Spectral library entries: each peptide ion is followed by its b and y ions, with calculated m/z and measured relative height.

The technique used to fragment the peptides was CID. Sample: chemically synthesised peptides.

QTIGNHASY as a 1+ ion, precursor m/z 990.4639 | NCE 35
477.2092(42)[y4+] 514.2620(1)[b5+] 591.2521(13)[y5+]
648.2736(43)[y6+] 651.3209(42)[b6+] 722.3580(100)[b7+]
761.3577(57)[y7+] 809.3900(70)[b8+] 862.4053(8)[y8+]

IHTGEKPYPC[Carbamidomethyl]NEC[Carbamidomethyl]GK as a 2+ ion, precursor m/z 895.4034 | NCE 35
251.1503(3)[b2+] 352.1979(7)[b3+] 364.1649(9)[y3+]
382.2085(1)[b7++] 409.2194(2)[b4+] 432.6706(1)[y7++]
493.2075(5)[y4+] 512.2665(1)[b9++] 514.2022(3)[y8++]
538.2620(17)[b5+] 562.7286(1)[y9++] 592.2819(1)[b10++]
607.2504(6)[y5+] 626.7761(2)[y10++] 649.3033(2)[b11++]
666.3569(25)[b6+] 691.2974(1)[y11++] 713.8246(2)[b12++]
719.8081(3)[y12++] 763.4097(2)[b7+] 767.2811(6)[y6+]
770.3320(43)[y13++] 793.8400(8)[b13++] 822.3507(13)[b14++]
838.8614(24)[y14++] 864.3339(85)[y7+] 926.4730(39)[b8+]
1023.5258(1)[b9+] 1027.3972(5)[y8+] 1124.4500(100)[y9+]
1183.5564(3)[b10+] 1252.5449(20)[y10+] 1297.5994(5)[b11+]
1381.5875(3)[y11+] 1426.6420(11)[b12+] 1438.6090(18)[y12+]
1539.6566(21)[y13+] 1586.6726(1)[b13+] 1643.6941(1)[b14+]

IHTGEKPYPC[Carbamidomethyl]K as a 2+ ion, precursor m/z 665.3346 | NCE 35
251.1503(57)[b2+] 269.6346(1)[b5++] 307.1435(6)[y2+]
332.6598(1)[y5++] 352.1979(12)[b3+] 404.1962(72)[y3+]
409.2194(4)[b4+] 489.7393(1)[y8++] 538.2620(45)[b5+]
540.2631(11)[y9++] 567.2595(3)[y4+] 592.2819(28)[b10++]
608.7926(49)[y10++] 763.4097(1)[b7+] 792.4073(14)[y6+]
921.4499(2)[y7+] 926.4730(37)[b8+] 978.4713(41)[y8+]
1023.5258(1)[b9+] 1079.5190(100)[y9+] 1183.5564(5)[b10+]